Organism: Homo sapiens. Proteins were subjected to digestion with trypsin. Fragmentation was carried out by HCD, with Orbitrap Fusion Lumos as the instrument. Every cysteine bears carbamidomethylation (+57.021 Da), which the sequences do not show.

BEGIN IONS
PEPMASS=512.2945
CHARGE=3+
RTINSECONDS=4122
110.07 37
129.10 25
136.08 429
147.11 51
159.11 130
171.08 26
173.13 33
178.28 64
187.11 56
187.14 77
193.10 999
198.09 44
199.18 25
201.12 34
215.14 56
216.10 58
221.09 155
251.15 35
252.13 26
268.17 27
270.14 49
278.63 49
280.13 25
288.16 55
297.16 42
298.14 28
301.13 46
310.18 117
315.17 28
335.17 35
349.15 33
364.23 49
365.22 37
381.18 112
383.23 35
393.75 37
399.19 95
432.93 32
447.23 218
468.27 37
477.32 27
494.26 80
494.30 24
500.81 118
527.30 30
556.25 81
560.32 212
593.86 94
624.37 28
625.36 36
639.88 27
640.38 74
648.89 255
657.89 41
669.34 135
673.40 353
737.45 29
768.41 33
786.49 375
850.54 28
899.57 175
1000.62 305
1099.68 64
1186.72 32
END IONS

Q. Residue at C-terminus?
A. That is lysine (K).

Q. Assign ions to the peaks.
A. 147.11 [y1 +K], 310.18 [y2 +Y], 447.23 [y3 +H], 560.32 [y4 +L], 673.40 [y5 +L], 786.49 [y6 +L], 393.75 [y6(2+)], 899.57 [y7 +L], 1000.62 [y8 +T], 500.81 [y8(2+)], 1099.68 [y9 +V], 1186.72 [y10 +S], 593.86 [y10(2+)], 657.89 [y11(2+) +Q], 221.09 [b2 +GY], 349.15 [b3 +Q], 129.10 [y1-H2O], 648.89 [y11-H2O(2+)], 193.10 [a2], 159.11 [internal SV-CO], 173.13 [internal VT-CO], 187.11 [internal SV], 187.14 [internal TL-CO], 198.09 [internal QS-H2O], 201.12 [internal VT], 215.14 [internal TL], 216.10 [internal QS], 251.15 [internal LH], 270.14 [internal SVT-H2O], 288.16 [internal SVT], 297.16 [internal QSV-H2O], 301.13 [internal HY], 315.17 [internal QSV], 364.23 [internal LLH], 477.32 [internal LLLH], 527.30 [internal LLHY], 110.07 [immonium H], 136.08 [immonium Y]

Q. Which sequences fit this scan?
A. GYQSVTLLLLHYK
Confidence in the match: very strong, 99%